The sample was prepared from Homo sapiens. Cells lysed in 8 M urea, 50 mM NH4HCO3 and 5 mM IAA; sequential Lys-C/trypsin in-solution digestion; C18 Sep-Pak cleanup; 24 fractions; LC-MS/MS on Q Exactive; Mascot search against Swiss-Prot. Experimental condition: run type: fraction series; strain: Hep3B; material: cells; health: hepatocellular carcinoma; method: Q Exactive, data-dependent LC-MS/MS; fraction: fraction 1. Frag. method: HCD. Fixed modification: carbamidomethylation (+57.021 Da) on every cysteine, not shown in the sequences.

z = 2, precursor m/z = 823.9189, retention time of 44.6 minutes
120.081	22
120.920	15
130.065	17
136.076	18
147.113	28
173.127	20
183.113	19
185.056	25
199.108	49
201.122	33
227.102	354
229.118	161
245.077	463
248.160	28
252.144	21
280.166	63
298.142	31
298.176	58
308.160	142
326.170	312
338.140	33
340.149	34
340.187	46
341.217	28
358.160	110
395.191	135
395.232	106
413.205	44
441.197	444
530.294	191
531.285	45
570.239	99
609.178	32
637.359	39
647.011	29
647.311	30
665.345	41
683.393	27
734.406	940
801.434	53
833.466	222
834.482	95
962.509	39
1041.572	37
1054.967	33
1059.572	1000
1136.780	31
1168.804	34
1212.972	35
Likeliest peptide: QTLDEPEVPEIFTK via the M+1 peak
Est. probability: 0.85
Monoisotopic mass: 1644.8247 Da
Bonds covered: 8 of 13
Protein match: Zinc finger CCHC domain-containing protein 8 (ZCCHC8, Q6NZY4)
Residues: 576-589
Measured neutral mass: 1645.823 Da (M+1 peak)
Residues the ladder does not order: Q1-E5, E10-I11
Peak identities:
120.081: imm F
147.113: y1
199.108: internal EP-CO
201.122: internal LD-CO
227.102: internal EP
229.118: internal LD
245.077: internal DE
248.160: y2
326.170: b3-NH3
340.149: internal LDE-H2O
340.187: internal PEI
358.160: internal LDE
395.232: y3
441.197: b4-NH3
530.294: y9^2
570.239: b5-NH3
637.359: y5
734.406: y6
833.466: y7
962.509: y8
1041.572: y9-H2O
1059.572: y9